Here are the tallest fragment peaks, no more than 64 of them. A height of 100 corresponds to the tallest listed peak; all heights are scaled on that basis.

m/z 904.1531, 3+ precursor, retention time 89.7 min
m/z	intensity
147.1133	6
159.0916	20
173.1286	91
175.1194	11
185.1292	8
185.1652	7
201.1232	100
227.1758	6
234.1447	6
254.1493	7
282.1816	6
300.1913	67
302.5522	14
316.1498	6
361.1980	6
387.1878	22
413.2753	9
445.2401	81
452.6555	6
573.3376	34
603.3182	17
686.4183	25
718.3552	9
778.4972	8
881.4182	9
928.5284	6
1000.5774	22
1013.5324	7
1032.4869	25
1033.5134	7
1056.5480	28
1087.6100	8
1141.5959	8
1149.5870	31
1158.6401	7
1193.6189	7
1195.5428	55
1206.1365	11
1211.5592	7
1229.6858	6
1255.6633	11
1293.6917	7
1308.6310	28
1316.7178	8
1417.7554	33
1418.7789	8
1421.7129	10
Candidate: TVVLWSIEDHITSAASGGSIIKPNSK (0.99)
PTMs: none
Elemental formula: C120H196N32O39
Explained intensity: 68%
Bond coverage: 15 of 25
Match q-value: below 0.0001
Protein: WD-40 repeat-containing protein MSI4 (KK1_014737, A0A151SWX9)
Location: 222-247
Protein's organism: Cajanus cajan
Assignments:
ion	m/z
y1	147.1133
imm. W	159.0916
a2	173.1286
b2	201.1232
internal-II	227.1758
y2	234.1447
b3-H2O	282.1816
b3	300.1913
b4	413.2753
y4	445.2401
y5	573.3376
y6	686.4183
y10	1000.5774
y21++	1056.5480
y11	1087.6100
y22++	1149.5870
y12	1158.6401
y23++	1206.1365
y13	1229.6858
y24++	1255.6633
b11	1293.6917
y14	1316.7178
y15	1417.7554

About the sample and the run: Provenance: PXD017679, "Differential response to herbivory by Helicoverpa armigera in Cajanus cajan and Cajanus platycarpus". This sample is of Cajanus cajan origin. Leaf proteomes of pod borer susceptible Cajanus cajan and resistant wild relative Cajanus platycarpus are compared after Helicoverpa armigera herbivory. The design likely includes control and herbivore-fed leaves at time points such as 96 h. Leaf protein extraction, FASP digestion with trypsin, C18 stage-tip cleanup, LC-MS/MS on Q Exactive HF. Recorded for this sample: material: leaf. The digestion used trypsin. Source instrument: Q Exactive HF.